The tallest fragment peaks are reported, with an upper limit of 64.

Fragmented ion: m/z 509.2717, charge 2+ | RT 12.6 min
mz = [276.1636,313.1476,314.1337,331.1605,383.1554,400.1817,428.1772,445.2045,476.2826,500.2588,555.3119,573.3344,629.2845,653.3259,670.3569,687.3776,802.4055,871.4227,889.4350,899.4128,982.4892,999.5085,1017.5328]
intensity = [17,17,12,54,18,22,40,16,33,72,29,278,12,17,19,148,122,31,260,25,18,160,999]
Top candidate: KSDNPSITR
Match confidence: firm
Runners-up: none
Modified residues: none; Molecular formula: C41H72N14O16; Calculated monoisotopic mass: 1016.5251 Da; Precursor mass error: +3.7 ppm; Bonds covered: 7 of 8; Source protein: ATP-dependent Clp protease ATP-binding subunit ClpX (clpX, B8GX14); Residues: 191-199; Taxon: Caulobacter vibrioides; Stretches of unproven order: T8-R9
Peak assignments: 276.1636 (y2 +TR); 476.2826 (y4 +SI); 573.3344 (y5 +P); 687.3776 (y6 +N); 802.4055 (y7 +D); 889.4350 (y8 +S); 331.1605 (b3 +KSD); 445.2045 (b4 +N); 629.2845 (b6 +PS); 670.3569 (y6-NH3); 871.4227 (y8-H2O); 313.1476 (b3-H2O); 314.1337 (b3-NH3); 428.1772 (b4-NH3); 500.2588 (precursor-H2O²⁺); 1017.5328 (precursor)

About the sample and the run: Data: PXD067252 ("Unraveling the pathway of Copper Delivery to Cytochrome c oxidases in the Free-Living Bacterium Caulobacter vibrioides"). organism=Caulobacter vibrioides NA1000. Experimental condition: strain: NA1000; material: whole cells. Digestion protease: trypsin. The spectra were recorded on timsTOF Pro.